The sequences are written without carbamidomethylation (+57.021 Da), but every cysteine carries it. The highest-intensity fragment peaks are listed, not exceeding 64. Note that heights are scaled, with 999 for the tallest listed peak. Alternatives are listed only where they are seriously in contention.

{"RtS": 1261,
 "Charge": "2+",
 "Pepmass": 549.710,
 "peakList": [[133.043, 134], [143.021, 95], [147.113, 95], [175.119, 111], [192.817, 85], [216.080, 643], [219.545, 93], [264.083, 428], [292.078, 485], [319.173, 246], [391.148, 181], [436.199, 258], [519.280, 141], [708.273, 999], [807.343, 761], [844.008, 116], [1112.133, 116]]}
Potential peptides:
#1 CMVCGGDGSR (good, 90%)
Molecular formula: C39H67N15O16S3; Calculated monoisotopic mass: 1097.4052 Da; Explained intensity: 67%; Cleavages seen: 4 of 9; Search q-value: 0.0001; Observed mass: 1097.405 Da; Residues whose order the peaks leave open: C1-M2, C4-D7, G8-S9
Assigned peaks: 175.119 = y1+ | 319.173 = y3+ | 708.273 = y7+ | 807.343 = y8+ | 292.078 = b2+ | 391.148 = b3+ | 133.043 = a1+ | 264.083 = a2+

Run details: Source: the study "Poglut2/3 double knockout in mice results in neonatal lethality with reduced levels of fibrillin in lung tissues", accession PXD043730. Sample: Mus musculus. Peptides were produced with trypsin as the protease. The instrument in this experiment was Q Exactive; ions were fragmented by HCD.